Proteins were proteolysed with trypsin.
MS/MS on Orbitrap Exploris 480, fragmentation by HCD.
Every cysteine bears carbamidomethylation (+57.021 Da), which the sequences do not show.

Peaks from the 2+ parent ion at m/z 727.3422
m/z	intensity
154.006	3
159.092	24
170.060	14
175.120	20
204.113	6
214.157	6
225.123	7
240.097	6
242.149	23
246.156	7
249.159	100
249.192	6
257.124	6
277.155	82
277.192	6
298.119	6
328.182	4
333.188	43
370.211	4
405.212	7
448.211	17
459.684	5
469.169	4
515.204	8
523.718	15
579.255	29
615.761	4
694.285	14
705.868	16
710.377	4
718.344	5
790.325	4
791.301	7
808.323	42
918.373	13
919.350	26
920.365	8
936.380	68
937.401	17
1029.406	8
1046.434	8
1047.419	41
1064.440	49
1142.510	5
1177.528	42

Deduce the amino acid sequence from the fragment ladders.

Charge 2+ and m/z 727.3422 put the neutral mass of the precursor at 1452.670 Da.

y series, read from the C-terminus, starting from water plus a proton (19.018):
y1 175.120: +156.102 = R
y2 246.156: +71.036 = A
y3 333.188: +87.032 = S
y4 448.211: +115.023 = D
y5 579.255: +131.044 = M
y6 694.285: +115.030 = D
y7 808.323: +114.038 = N
y8 936.380: +128.057 = Q
y9 1064.440: +128.060 = Q
y10 1177.528: +113.088 = L/I
Step from the last y ion to MH+: 276.15 = a gap that may be L/I + Y (this step gives no order)

Partial sequence: <276.15>LQQNDMDSAR. Mass does not tell L from I, so L stands for either.

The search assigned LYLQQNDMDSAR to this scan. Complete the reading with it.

276.15 = LY (calculated 276.147)
Peptide mass: 1452.667 Da (calculated).

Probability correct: 99%
Annotation: a2 249.159, b2 277.155, y8 936.380, y9 1064.440, y3 333.188, y10 1177.528, y7 808.323, y9-NH3 1047.419, y5 579.255, y8-NH3 919.350, int LQ 242.149, y1 175.120, y4 448.211, y9-H2O++ 523.718, y6 694.285, y8-H2O 918.373, y9-H2O 1046.434, y2 246.156, y7-NH3 791.301, int YLQ 405.212, int QQ 257.124, int LQ-CO 214.157, y8-H2O++ 459.684, int LQQ 370.211